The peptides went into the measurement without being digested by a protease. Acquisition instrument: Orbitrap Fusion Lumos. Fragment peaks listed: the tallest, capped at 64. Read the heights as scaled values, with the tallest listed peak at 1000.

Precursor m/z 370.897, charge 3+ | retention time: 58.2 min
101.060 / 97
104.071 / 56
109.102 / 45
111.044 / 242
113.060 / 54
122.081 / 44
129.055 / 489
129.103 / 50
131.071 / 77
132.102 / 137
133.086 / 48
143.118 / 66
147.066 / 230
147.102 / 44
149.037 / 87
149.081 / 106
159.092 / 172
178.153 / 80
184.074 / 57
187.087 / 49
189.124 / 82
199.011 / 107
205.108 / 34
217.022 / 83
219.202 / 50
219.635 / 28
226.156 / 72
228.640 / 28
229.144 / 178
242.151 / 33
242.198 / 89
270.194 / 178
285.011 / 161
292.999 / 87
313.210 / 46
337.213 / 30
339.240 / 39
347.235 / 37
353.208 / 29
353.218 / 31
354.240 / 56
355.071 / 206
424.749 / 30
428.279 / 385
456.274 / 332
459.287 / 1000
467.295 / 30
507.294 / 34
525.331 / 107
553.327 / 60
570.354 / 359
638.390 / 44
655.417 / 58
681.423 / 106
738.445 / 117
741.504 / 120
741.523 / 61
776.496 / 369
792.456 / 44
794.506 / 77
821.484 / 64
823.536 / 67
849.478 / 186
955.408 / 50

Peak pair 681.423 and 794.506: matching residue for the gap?
It works out to 113.083, which fits leucine or isoleucine (L/I) (residue mass 113.084).

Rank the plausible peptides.
- RLWPKIQGL | firm, 99%

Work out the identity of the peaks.
428.279 a3, 776.496 b6-H2O, 456.274 b3, 270.194 b2, 159.092 W immonium, 132.102 y1, 525.331 a4, 681.423 b5, 242.198 a2, 189.124 y2, 794.506 b6, 553.327 b4, 655.417 y6, 638.390 y6-NH3, 339.240 int(PKI), 219.635 b3-H2O^2, 228.640 b3^2

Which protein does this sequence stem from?
DNA damage-inducible transcript 4 protein (DDIT4, Q9NX09), residues 184 to 192.